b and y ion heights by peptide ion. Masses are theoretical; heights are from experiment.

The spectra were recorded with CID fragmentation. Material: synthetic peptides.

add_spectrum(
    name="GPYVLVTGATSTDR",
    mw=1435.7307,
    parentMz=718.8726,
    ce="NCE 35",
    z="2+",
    peaks={290.146: (4, "y2"), 318.145: (8, "b3"), 354.170: (1, "y7++"), 391.194: (8, "y3"), 417.213: (13, "b4"), 454.228: (1, "y9++"), 478.226: (25, "y4"), 510.770: (1, "y10++"), 530.297: (37, "b5"), 560.304: (1, "y11++"), 579.273: (30, "y5"), 629.366: (61, "b6"), 641.836: (2, "y12++"), 650.310: (26, "y6"), 690.362: (1, "y13++"), 707.332: (91, "y7"), 730.413: (27, "b7"), 787.435: (16, "b8"), 808.380: (100, "y8"), 858.472: (23, "b9"), 907.448: (74, "y9"), 959.520: (19, "b10"), 1020.532: (52, "y10"), 1046.552: (5, "b11"), 1119.600: (12, "y11"), 1147.599: (2, "b12"), 1262.626: (3, "b13"), 1282.664: (2, "y12")}
)

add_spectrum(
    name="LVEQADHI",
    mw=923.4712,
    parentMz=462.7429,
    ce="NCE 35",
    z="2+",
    peaks={132.102: (1, "y1"), 213.160: (32, "b2"), 228.116: (1, "y4++"), 269.161: (3, "y2"), 292.145: (1, "y5++"), 342.202: (5, "b3"), 356.667: (10, "y6++"), 384.188: (8, "y3"), 397.196: (5, "b7++"), 406.201: (6, "y7++"), 455.225: (10, "y4"), 470.261: (1, "b4"), 541.298: (3, "b5"), 583.283: (13, "y5"), 656.325: (1, "b6"), 712.326: (100, "y6"), 793.384: (2, "b7"), 811.394: (5, "y7")}
)

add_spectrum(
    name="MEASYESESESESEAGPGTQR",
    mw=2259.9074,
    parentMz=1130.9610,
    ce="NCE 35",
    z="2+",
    peaks={332.127: (2, "b3"), 404.225: (3, "y3"), 419.159: (1, "b4"), 461.247: (2, "y4"), 558.299: (46, "y5"), 582.223: (3, "b5"), 615.321: (100, "y6"), 624.279: (1, "y12++"), 686.358: (67, "y7"), 711.265: (6, "b6"), 732.316: (1, "y14++"), 775.832: (2, "y15++"), 798.297: (4, "b7"), 815.401: (24, "y8"), 840.353: (1, "y16++"), 902.433: (59, "y9"), 921.885: (3, "y17++"), 927.340: (11, "b8"), 965.401: (8, "y18++"), 1000.919: (10, "y19++"), 1014.372: (7, "b9"), 1031.475: (22, "y10"), 1065.441: (2, "y20++"), 1118.507: (44, "y11"), 1143.415: (5, "b10"), 1230.447: (7, "b11"), 1247.550: (18, "y12"), 1334.582: (49, "y13"), 1359.489: (15, "b12"), 1446.521: (9, "b13"), 1463.625: (12, "y14"), 1550.656: (35, "y15"), 1575.564: (13, "b14"), 1646.601: (34, "b15"), 1679.699: (13, "y16"), 1703.622: (19, "b16"), 1800.675: (1, "b17"), 1842.762: (3, "y17"), 1857.697: (2, "b18"), 1929.794: (2, "y18"), 1958.744: (2, "b19")}
)

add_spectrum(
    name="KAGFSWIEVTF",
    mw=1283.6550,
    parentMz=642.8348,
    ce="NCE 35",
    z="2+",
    peaks={200.139: (1, "b2"), 246.134: (1, "b5++"), 257.161: (1, "b3"), 267.134: (43, "y2"), 339.174: (1, "b6++"), 366.202: (5, "y3"), 395.716: (1, "b7++"), 404.229: (6, "b4"), 460.237: (2, "b8++"), 491.261: (5, "b5"), 495.245: (13, "y4"), 509.771: (9, "b9++"), 560.295: (74, "b10++"), 608.329: (6, "y5"), 677.341: (11, "b6"), 790.425: (27, "b7"), 794.408: (3, "y6"), 881.440: (4, "y7"), 919.467: (24, "b8"), 1018.536: (100, "b9"), 1028.509: (1, "y8"), 1085.530: (1, "y9"), 1119.583: (30, "b10"), 1156.567: (1, "y10")}
)

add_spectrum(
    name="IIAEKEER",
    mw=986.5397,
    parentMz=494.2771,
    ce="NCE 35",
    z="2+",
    peaks={175.119: (14, "y1"), 227.175: (15, "b2"), 298.213: (5, "b3"), 304.162: (10, "y2"), 381.193: (77, "y6++"), 433.204: (13, "y3"), 437.735: (30, "y7++"), 561.299: (20, "y4"), 684.393: (4, "b6"), 690.342: (18, "y5"), 761.379: (100, "y6"), 813.435: (21, "b7"), 874.463: (9, "y7")}
)

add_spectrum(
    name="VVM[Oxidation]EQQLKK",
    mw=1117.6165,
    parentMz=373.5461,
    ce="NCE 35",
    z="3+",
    peaks={138.108: (1, "y2++"), 147.113: (3, "y1"), 199.144: (14, "b2"), 275.208: (2, "y2"), 322.708: (3, "y5++"), 346.180: (11, "b3"), 387.229: (9, "y6++"), 388.292: (3, "y3"), 460.747: (100, "y7++"), 475.222: (2, "b4"), 486.763: (7, "b8++"), 510.281: (56, "y8++"), 516.350: (4, "y4"), 603.281: (1, "b5"), 644.409: (1, "y5"), 773.452: (1, "y6"), 844.423: (1, "b7")}
)

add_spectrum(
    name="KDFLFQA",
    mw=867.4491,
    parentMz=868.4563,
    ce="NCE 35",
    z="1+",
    peaks={244.129: (3, "b2"), 365.182: (5, "y3"), 391.198: (29, "b3"), 478.266: (3, "y4"), 504.282: (33, "b4"), 625.334: (8, "y5"), 651.350: (100, "b5"), 740.361: (2, "y6"), 779.409: (85, "b6")}
)

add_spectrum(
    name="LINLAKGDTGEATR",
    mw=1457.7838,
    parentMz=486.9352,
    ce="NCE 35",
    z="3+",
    peaks={175.119: (1, "y1"), 227.175: (9, "b2"), 238.627: (1, "y4++"), 267.138: (1, "y5++"), 276.167: (1, "y2"), 317.661: (1, "y6++"), 327.221: (1, "b6++"), 341.218: (2, "b3"), 347.204: (2, "y3"), 375.175: (1, "y7++"), 413.245: (1, "b8++"), 454.302: (2, "b4"), 463.769: (1, "b9++"), 467.733: (2, "y9++"), 476.246: (2, "y4"), 492.280: (1, "b10++"), 503.252: (10, "y10++"), 525.340: (1, "b5"), 533.268: (2, "y5"), 556.801: (2, "b11++"), 559.794: (6, "y11++"), 592.320: (1, "b12++"), 616.815: (100, "y12++"), 634.315: (1, "y6"), 642.843: (1, "b13++"), 653.434: (1, "b6"), 673.357: (2, "y13++"), 710.456: (1, "b7"), 749.342: (1, "y7"), 806.364: (1, "y8"), 825.483: (1, "b8"), 926.531: (1, "b9"), 934.459: (1, "y9"), 983.552: (1, "b10"), 1112.595: (1, "b11")}
)

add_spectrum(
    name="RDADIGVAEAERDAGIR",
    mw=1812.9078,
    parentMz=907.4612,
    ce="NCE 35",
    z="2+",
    peaks={272.135: (7, "b2"), 288.203: (1, "y2"), 343.172: (2, "b3"), 345.224: (1, "y3"), 416.262: (47, "y4"), 444.238: (1, "y8++"), 458.199: (57, "b4"), 464.230: (1, "b9++"), 499.749: (1, "b10++"), 531.289: (13, "y5"), 544.278: (1, "y10++"), 571.283: (3, "b5"), 622.323: (1, "y12++"), 628.305: (1, "b6"), 642.321: (2, "b12++"), 678.865: (11, "y13++"), 687.390: (12, "y6"), 699.834: (12, "b13++"), 727.373: (3, "b7"), 735.353: (1, "b14++"), 736.379: (2, "y14++"), 763.863: (5, "b15++"), 771.897: (20, "y15++"), 798.410: (5, "b8"), 816.432: (1, "y7"), 820.405: (91, "b16++"), 829.411: (100, "y16++"), 887.469: (10, "y8"), 927.453: (16, "b9"), 998.490: (3, "b10"), 1016.512: (2, "y9"), 1087.549: (3, "y10"), 1127.533: (24, "b11"), 1186.617: (1, "y11"), 1243.639: (4, "y12"), 1283.634: (8, "b12"), 1356.723: (56, "y13"), 1398.661: (28, "b13"), 1469.698: (1, "b14"), 1471.750: (2, "y14"), 1526.719: (1, "b15"), 1542.787: (16, "y15"), 1639.803: (3, "b16"), 1657.814: (2, "y16")}
)

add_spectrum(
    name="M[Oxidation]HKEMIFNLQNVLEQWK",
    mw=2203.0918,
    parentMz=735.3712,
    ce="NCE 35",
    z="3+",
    peaks={231.129: (1, "y3++"), 285.102: (3, "b2"), 295.650: (1, "y4++"), 333.192: (10, "y2"), 337.143: (1, "b5++"), 352.192: (1, "y5++"), 393.685: (2, "b6++"), 401.727: (1, "y6++"), 413.197: (2, "b3"), 461.251: (16, "y3"), 467.220: (4, "b7++"), 522.777: (6, "y8++"), 524.241: (8, "b8++"), 542.239: (5, "b4"), 579.319: (12, "y9++"), 580.783: (38, "b9++"), 590.293: (42, "y4"), 636.341: (19, "y10++"), 644.812: (61, "b10++"), 673.280: (8, "b5"), 701.834: (41, "b11++"), 703.377: (100, "y5"), 709.875: (17, "y11++"), 751.368: (64, "b12++"), 766.417: (1, "y12++"), 786.364: (15, "b6"), 802.446: (29, "y6"), 807.910: (60, "b13++"), 872.431: (36, "b14++"), 896.459: (4, "y14++"), 916.489: (57, "y7"), 933.432: (8, "b7"), 936.461: (46, "b15++"), 960.506: (10, "y15++"), 1029.500: (74, "b16++"), 1044.547: (31, "y8"), 1047.475: (11, "b8"), 1157.631: (7, "y9"), 1160.559: (7, "b9"), 1271.674: (3, "y10"), 1288.618: (1, "b10"), 1402.661: (1, "b11"), 1418.743: (1, "y11"), 1501.729: (1, "b12")}
)

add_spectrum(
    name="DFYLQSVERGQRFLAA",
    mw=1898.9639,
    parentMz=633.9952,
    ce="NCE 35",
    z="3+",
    peaks={263.103: (8, "b2"), 274.176: (1, "y3"), 289.176: (1, "y5++"), 353.206: (1, "y6++"), 421.245: (1, "y4"), 426.166: (11, "b3"), 459.767: (4, "y8++"), 524.288: (5, "y9++"), 539.250: (8, "b4"), 569.780: (6, "b9++"), 573.823: (4, "y10++"), 577.346: (4, "y5"), 598.291: (8, "b10++"), 617.339: (20, "y11++"), 662.320: (2, "b11++"), 667.309: (2, "b5"), 681.368: (34, "y12++"), 705.404: (1, "y6"), 737.910: (42, "y13++"), 740.371: (5, "b12++"), 754.341: (2, "b6"), 762.426: (4, "y7"), 813.905: (8, "b13++"), 819.442: (100, "y14++"), 853.409: (1, "b7"), 870.447: (54, "b14++"), 892.976: (1, "y15++"), 905.965: (52, "b15++"), 918.527: (1, "y8"), 982.452: (1, "b8"), 1047.569: (1, "y9"), 1138.553: (1, "b9")}
)

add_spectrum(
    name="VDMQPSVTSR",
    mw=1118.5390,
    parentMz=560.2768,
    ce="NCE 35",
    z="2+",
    peaks={175.119: (1, "y1"), 215.103: (3, "b2"), 262.151: (1, "y2"), 275.153: (1, "y5++"), 323.680: (1, "y6++"), 346.143: (6, "b3"), 363.199: (13, "y3"), 387.709: (4, "y7++"), 453.229: (19, "y8++"), 462.267: (1, "y4"), 474.202: (35, "b4"), 510.743: (2, "y9++"), 549.299: (2, "y5"), 571.254: (1, "b5"), 646.352: (100, "y6"), 658.286: (1, "b6"), 757.355: (5, "b7"), 774.410: (9, "y7"), 858.403: (1, "b8"), 905.451: (5, "y8"), 945.435: (1, "b9"), 1020.478: (1, "y9")}
)

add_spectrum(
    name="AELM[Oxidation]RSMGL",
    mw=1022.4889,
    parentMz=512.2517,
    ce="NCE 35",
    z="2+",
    peaks={189.123: (23, "y2"), 201.087: (19, "b2"), 282.152: (1, "y5++"), 309.157: (1, "b5++"), 314.171: (7, "b3"), 320.164: (9, "y3"), 352.673: (1, "b6++"), 355.670: (1, "y6++"), 407.196: (5, "y4"), 412.212: (99, "y7++"), 418.194: (8, "b7++"), 446.704: (100, "b8++"), 461.206: (9, "b4"), 476.733: (7, "y8++"), 563.297: (21, "y5"), 617.308: (10, "b5"), 704.340: (16, "b6"), 710.332: (26, "y6"), 823.416: (37, "y7"), 835.380: (64, "b7"), 892.402: (59, "b8"), 952.459: (1, "y8")}
)

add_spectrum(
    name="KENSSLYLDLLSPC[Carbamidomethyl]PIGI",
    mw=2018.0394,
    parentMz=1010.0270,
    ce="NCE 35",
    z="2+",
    peaks={302.207: (1, "y3"), 372.188: (1, "b3"), 399.260: (20, "y4"), 459.220: (2, "b4"), 546.252: (2, "b5"), 559.291: (8, "y5"), 582.301: (1, "b10++"), 656.344: (49, "y6"), 659.336: (10, "b6"), 682.359: (1, "b12++"), 743.376: (80, "y7"), 822.399: (18, "b7"), 856.460: (15, "y8"), 859.427: (9, "b15++"), 915.969: (22, "b16++"), 935.483: (34, "b8"), 944.480: (11, "b17++"), 969.544: (17, "y9"), 1050.510: (19, "b9"), 1084.571: (14, "y10"), 1163.594: (18, "b10"), 1197.655: (11, "y11"), 1276.678: (100, "b11"), 1360.718: (11, "y12"), 1363.710: (60, "b12"), 1460.763: (2, "b13"), 1473.802: (2, "y13"), 1560.834: (2, "y14"), 1620.794: (15, "b14"), 1647.866: (1, "y15"), 1717.847: (1, "b15"), 1761.909: (1, "y16"), 1830.931: (1, "b16")}
)